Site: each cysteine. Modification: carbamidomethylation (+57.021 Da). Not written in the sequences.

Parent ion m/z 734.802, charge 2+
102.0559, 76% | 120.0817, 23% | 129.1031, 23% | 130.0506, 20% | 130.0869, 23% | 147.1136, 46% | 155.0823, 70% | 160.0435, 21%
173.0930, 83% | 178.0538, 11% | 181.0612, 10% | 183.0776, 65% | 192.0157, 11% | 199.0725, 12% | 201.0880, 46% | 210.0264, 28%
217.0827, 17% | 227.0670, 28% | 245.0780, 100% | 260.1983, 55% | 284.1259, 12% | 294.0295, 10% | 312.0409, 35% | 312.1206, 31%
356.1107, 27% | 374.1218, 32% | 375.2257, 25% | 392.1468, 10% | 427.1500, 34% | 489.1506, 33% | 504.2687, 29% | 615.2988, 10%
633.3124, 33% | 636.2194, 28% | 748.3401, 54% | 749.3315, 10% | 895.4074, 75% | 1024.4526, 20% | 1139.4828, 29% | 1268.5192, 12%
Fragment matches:
ED internal: 245.0780
a2: 173.0930
a1: 102.0559
y7: 895.4074
b2-H2O: 183.0776
y2: 260.1983
y6: 748.3401
b2: 201.0880
y1: 147.1136
b4-H2O: 427.1500
y5: 633.3124
DEED internal: 489.1506
EDE internal: 374.1218
b3-H2O: 312.1206
y4: 504.2687
y9: 1139.4828
ED-H2O internal: 227.0670
EDE-H2O internal: 356.1107
y3: 375.2257
immonium F: 120.0817
y1-H2O: 129.1031
y1-NH3: 130.0869
y8: 1024.4526
ED-CO internal: 217.0827
y10: 1268.5192
DEF internal: 392.1468
y5-H2O: 615.2988
Possible identities: {"EAEDEFDEEDIK": "99%"}
Chemical formula: C61H89N13O29
Theoretical neutral mass: 1467.5889 Da
Explained intensity: 79%
Protein: Phosducin-like protein 2 (Pdcl2, Q78Y63)
Species: Mus musculus
Observed mass: 1467.589 Da

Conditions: The sample was prepared from Mus musculus. The sample was digested using trypsin. Acquisition was done on Q Exactive Plus. Where isotope peaks gave a fragment's charge, it was converted to its singly charged m/z.